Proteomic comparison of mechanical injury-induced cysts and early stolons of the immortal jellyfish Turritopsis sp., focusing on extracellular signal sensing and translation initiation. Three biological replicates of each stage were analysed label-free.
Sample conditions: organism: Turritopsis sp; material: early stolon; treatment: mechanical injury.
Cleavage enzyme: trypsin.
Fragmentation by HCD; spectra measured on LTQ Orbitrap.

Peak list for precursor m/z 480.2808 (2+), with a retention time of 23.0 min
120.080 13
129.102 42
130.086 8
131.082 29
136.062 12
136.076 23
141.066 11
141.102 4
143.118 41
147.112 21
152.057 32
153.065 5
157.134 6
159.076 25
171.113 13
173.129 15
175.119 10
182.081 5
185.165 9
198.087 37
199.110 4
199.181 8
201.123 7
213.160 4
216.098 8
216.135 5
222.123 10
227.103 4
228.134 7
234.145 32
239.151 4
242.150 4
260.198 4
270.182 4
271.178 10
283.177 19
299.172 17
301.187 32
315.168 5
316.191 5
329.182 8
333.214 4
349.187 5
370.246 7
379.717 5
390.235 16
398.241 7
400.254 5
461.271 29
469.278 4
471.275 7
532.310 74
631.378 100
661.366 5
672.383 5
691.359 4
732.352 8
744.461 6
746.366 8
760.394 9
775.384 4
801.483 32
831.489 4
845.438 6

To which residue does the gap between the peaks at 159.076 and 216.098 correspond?
The separation is 57.022, consistent with glycine (G) at residue mass 57.021.

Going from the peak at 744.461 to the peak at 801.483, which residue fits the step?
The two peaks differ by 57.022; this matches glycine (G), residue mass 57.021.

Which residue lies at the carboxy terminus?
That is lysine (K).

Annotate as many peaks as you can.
[(147.112, "y1"), (234.145, "y2"), (333.214, "y3"), (390.235, "y4"), (461.271, "y5"), (532.310, "y6"), (631.378, "y7"), (316.191, "y7 2+"), (744.461, "y8"), (801.483, "y9"), (159.076, "b2"), (216.098, "b3"), (329.182, "b4"), (129.102, "y1-H2O"), (130.086, "y1-NH3"), (216.135, "y2-H2O"), (141.066, "b2-H2O"), (198.087, "b3-H2O"), (131.082, "a2"), (301.187, "a4"), (471.275, "prec-H2O 2+"), (143.118, "internal GI-CO"), (171.113, "internal GI"), (185.165, "internal IV-CO"), (213.160, "internal IV"), (228.134, "internal AGV"), (242.150, "internal VAA"), (270.182, "internal GIV"), (299.172, "internal VAAG"), (315.168, "internal AGVS")]

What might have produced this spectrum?
GTGIVAAGVSK
Confidence: almost certain, 99%
Next best: none in contention

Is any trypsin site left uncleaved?
The peptide contains none.